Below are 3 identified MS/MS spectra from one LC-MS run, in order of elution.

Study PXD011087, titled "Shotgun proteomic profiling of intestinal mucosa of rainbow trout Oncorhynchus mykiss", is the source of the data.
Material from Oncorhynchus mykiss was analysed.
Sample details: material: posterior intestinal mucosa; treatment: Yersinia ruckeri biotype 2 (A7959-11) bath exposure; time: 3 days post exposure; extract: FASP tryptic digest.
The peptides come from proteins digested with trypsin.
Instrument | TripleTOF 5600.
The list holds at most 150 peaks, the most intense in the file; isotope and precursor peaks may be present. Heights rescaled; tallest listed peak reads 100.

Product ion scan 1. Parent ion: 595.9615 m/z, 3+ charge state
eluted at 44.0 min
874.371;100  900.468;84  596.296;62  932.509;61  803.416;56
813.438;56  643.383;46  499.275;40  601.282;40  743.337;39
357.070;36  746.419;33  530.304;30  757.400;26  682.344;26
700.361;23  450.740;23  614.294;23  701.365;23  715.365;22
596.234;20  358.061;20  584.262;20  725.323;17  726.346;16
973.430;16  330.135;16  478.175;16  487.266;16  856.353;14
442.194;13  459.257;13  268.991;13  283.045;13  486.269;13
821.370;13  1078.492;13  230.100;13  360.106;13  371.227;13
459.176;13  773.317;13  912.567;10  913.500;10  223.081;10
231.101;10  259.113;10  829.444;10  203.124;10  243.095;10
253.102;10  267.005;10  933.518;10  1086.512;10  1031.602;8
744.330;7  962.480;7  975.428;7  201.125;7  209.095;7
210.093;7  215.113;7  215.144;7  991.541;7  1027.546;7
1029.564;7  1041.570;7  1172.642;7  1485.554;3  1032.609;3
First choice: KLEDDVLVMEDHNTK
Certainty: 99%
Fragment assignments: 614.294 (y5), 743.337 (y6), 874.371 (y7), 973.430 (y8), 1086.512 (y9), 371.227 (b3), 601.282 (b5), 700.361 (b6), 813.438 (b7), 725.323 (y6-H2O), 856.353 (y7-H2O), 584.262 (b5-NH3), 682.344 (b6-H2O), 360.106 (internal EDD)

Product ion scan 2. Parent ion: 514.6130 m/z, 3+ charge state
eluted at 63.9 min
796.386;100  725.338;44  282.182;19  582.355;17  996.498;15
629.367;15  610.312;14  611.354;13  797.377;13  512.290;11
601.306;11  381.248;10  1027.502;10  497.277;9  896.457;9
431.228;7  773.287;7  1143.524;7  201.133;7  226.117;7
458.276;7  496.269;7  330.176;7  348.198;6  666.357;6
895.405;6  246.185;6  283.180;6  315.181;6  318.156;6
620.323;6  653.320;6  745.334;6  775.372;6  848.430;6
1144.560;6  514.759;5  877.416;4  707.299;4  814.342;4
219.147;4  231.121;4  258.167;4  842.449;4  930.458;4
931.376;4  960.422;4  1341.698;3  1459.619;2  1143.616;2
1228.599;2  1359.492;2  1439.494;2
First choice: VVTVFTVADNYSVK
Certainty: 90%
Fragment assignments: 246.185 (y2), 496.269 (y4), 610.312 (y5), 725.338 (y6), 796.386 (y7), 996.498 (y9), 282.182 (b3-H2O), 381.248 (b4-H2O), 629.367 (b6-H2O)

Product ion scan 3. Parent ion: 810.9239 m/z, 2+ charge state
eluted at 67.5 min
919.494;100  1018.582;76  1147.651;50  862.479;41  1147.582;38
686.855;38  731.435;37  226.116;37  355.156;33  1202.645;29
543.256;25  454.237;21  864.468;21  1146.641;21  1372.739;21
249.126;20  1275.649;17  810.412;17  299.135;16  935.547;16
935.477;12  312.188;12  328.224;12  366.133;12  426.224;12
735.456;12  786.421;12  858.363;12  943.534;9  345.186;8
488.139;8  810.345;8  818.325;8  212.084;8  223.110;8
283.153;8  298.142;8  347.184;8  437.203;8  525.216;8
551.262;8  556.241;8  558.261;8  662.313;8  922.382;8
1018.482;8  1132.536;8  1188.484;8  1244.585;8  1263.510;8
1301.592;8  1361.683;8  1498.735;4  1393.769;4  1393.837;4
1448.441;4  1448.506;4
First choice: FTPQEVGMATVTALR
Certainty: 90%
Fragment assignments: 731.435 (y7), 862.479 (y8), 919.494 (y9), 1018.582 (y10), 1275.649 (y12), 1372.739 (y13), 686.855 (y13^2+), 249.126 (b2), 1244.585 (b12-H2O), 355.156 (internal PQE)